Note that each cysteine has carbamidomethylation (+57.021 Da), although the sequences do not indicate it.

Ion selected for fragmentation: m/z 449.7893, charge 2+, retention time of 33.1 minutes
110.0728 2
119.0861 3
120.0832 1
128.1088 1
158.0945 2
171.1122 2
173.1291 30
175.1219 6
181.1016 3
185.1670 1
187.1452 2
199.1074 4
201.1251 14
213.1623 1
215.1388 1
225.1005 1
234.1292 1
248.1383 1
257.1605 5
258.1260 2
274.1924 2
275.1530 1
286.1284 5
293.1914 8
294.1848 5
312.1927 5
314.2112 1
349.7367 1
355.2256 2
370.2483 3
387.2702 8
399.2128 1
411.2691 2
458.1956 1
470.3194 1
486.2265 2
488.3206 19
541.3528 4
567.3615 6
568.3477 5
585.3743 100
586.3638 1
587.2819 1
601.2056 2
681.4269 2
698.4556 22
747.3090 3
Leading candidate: SIIPTIVR (0.99)
Explained intensity: 87%
Backbone bonds with an ion: 6 of 7
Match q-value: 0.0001
Protein match: L-lactate dehydrogenase (LDHC, G1TIS1)
Protein's organism: Oryctolagus cuniculus
Observed mass: 897.564 Da
Assigned peaks: {"y1-NH3": 158.0945, "internal-PT-CO": 171.1122, "a2": 173.1291, "y1": 175.1219, "internal-IV-CO": 185.1670, "internal-TI-CO": 187.1452, "internal-PT": 199.1074, "b2": 201.1251, "internal-IV": 213.1623, "internal-TI": 215.1388, "y2-NH3": 257.1605, "y2": 274.1924, "y5++": 293.1914, "internal-IPT-H2O": 294.1848, "internal-IPT": 312.1927, "b3": 314.2112, "y6++": 349.7367, "y3-NH3": 370.2483, "y3": 387.2702, "b4": 411.2691, "y4-H2O": 470.3194, "y4": 488.3206, "y5-H2O": 567.3615, "y5-NH3": 568.3477, "y5": 585.3743, "y6-NH3": 681.4269, "y6": 698.4556}

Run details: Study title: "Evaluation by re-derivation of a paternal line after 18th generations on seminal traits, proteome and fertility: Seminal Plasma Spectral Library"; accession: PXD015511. The origin of the sample is Oryctolagus cuniculus. Sample details: strain: paternal line R; material: seminal plasma; extract: 1D SDS-PAGE gel slices, in-gel trypsin digest. Digested with trypsin. Run on TripleTOF 5600.